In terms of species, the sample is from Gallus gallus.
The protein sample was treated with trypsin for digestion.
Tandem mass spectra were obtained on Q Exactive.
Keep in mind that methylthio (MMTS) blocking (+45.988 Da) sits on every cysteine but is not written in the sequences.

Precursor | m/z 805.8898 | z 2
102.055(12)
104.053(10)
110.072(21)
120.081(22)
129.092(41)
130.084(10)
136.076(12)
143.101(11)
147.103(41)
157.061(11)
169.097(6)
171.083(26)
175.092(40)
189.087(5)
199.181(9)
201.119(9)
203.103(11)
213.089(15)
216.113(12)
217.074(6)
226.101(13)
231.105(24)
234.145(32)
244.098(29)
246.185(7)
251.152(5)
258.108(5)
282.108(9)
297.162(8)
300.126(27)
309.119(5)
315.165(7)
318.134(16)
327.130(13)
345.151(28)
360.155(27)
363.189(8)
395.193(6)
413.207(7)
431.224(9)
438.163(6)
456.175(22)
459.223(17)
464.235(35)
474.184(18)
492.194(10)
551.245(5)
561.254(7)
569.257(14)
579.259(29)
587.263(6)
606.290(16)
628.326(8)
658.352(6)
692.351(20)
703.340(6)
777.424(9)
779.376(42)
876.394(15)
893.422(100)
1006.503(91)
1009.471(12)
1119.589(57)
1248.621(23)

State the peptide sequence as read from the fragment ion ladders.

The precursor m/z of 805.8898 at charge 2+ translates to a neutral mass of 1609.765 Da.

y ladder, starting at 19.018 for water plus a proton, read from the C-terminus:
y2 234.145: +215.127 = a gap that could be K + S
y3 363.189: +129.044 = E
y4 464.235: +101.046 = T
y5 579.259: +115.024 = D
y6 692.351: +113.092 = L/I
y7 779.376: +87.025 = S
y8 893.422: +114.046 = N
y9 1006.503: +113.081 = L/I
y10 1119.589: +113.086 = L/I
y11 1248.621: +129.032 = E
From the last y ion to the intact peptide (MH+): 362.15 = a gap that this step does not resolve

Reading, N- to C-terminus: <gap 362.15>ELLNSLDTE<gap 215.127> (unresolved stretches are given as masses). Mass does not tell L from I, so L stands for either.

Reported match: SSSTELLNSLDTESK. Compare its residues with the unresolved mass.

Gap 362.15 -> SSST (362.144)
Gap 215.127 -> SK (215.127)
The peptide's calculated mass is 1609.768 Da.

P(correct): 99%
Assignments:
102.055,imm(E)
130.084,y(1)-NH3+
157.061,b(2)-H2O+
189.087,internal ST
234.145,y(2)+
315.165,internal LNS
363.189,y(3)+
464.235,y(4)+
474.184,b(5)-H2O+
492.194,b(5)+
561.254,y(5)-H2O+
579.259,y(5)+
587.263,b(6)-H2O+
692.351,y(6)+
779.376,y(7)+
876.394,y(8)-NH3+
893.422,y(8)+
1006.503,y(9)+
1119.589,y(10)+
1248.621,y(11)+